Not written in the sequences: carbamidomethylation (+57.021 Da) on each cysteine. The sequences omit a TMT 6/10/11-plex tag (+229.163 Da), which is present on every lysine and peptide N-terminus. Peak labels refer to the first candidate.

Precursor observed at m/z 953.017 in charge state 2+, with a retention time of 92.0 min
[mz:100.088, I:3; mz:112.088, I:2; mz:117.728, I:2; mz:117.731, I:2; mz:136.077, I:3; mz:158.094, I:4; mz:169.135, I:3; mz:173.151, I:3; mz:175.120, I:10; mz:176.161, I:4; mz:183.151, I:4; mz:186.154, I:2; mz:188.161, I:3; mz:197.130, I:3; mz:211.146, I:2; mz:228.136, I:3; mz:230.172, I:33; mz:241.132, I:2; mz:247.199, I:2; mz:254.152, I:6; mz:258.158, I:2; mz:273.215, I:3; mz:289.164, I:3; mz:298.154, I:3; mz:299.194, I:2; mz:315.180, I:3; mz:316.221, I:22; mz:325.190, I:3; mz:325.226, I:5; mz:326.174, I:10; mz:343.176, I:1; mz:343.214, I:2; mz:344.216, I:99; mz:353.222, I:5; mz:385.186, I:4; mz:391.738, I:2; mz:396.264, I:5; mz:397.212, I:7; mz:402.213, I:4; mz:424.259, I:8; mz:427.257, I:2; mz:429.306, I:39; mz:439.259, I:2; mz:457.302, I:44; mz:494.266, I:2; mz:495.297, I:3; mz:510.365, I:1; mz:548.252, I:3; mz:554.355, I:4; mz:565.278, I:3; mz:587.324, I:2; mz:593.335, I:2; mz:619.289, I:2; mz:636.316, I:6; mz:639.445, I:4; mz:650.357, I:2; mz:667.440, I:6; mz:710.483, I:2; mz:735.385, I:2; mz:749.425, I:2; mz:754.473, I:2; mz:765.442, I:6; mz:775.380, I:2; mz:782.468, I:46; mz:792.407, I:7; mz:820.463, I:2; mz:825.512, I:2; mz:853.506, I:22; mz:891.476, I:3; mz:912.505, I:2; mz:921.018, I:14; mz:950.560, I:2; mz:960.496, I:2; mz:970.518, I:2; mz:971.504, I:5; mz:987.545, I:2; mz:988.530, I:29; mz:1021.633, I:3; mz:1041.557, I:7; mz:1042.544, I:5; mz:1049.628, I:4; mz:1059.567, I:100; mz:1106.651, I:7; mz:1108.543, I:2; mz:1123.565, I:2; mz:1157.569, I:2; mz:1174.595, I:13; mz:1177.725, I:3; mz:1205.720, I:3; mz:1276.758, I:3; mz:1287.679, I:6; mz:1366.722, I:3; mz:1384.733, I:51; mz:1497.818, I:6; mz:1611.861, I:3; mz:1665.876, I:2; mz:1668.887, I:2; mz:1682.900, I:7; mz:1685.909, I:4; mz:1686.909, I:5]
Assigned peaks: y1 175.120 | y11 1123.565 | b1 344.216 | b2 457.302 | b3 554.355 | b4 667.440 | b5 782.468 | b6 853.506 | b7 950.560 | b8 1049.628 | b9 1106.651 | b10 1205.720 | b11 1276.758 | y1-NH3 158.094 | y2-CH4SO 258.158 | y3-CH4SO 315.180 | y4-CH4SO 402.213 | y5-CH4SO 565.278 | y6-CH4SO 636.316 | y7-CH4SO 735.385 | y8-CH4SO 792.407 | y9-CH4SO 891.476 | y10-CH4SO 988.530 | y11-CH4SO 1059.567 | y12-CH4SO 1174.595 | y13-CH4SO 1287.679 | y14-CH4SO 1384.733 | y15-CH4SO 1497.818 | b5-NH3 765.442 | a1 316.221 | a2 429.306 | a4 639.445 | a5 754.473 | a6 825.512 | a8 1021.633 | a10 1177.725 | precursor-CH4SO^2 921.018 | internal-PV-CO 169.135 | internal-LP-CO 183.151 | internal-PV 197.130 | internal-LP 211.146 | internal-GVA 228.136 | internal-PVG 254.152 | internal-APVG 325.190 | internal-PLD 326.174 | internal-PVGV 353.222 | internal-PLDA 397.212 | internal-PVGVA 424.259 | internal-LPLD 439.259 | internal-PLDAP 494.266 | internal-PVGVAY 587.324 | internal-PLDAPV 593.335 | immonium R-NH3 112.088 | immonium Y 136.077 | whole tag 230.172
Call: NLPLDAPVGVAYSGM(ox)R
Confidence: 0.99
Formula: C81[13C]4H138N21[15N]O25S
Calculated mass: 1904.0029 Da
Matched intensity: 84%
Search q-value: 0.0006
Source protein: Methylenetetrahydrofolate reductase (Dhaf_0077, B8FY41)
Residues: 351-366
Species: Desulfitobacterium hafniense
Neutral mass: 1904.019 Da
Residues the ladder does not order: Y12-M15

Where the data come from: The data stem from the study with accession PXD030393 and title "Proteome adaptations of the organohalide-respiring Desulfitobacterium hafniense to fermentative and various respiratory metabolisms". Sample organism: Desulfitobacterium hafniense DCB-2. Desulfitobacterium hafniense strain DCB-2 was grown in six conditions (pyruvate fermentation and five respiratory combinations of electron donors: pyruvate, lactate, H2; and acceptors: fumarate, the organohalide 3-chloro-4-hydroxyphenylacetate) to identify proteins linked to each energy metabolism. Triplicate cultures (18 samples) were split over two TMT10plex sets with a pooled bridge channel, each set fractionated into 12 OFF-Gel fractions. Recorded for this sample: strain: DCB-2; material: cells; extract: OFF-Gel peptide fraction; fraction: 07. Proteins were proteolysed with trypsin. Tandem mass spectra were obtained on Orbitrap Fusion Lumos by means of HCD fragmentation.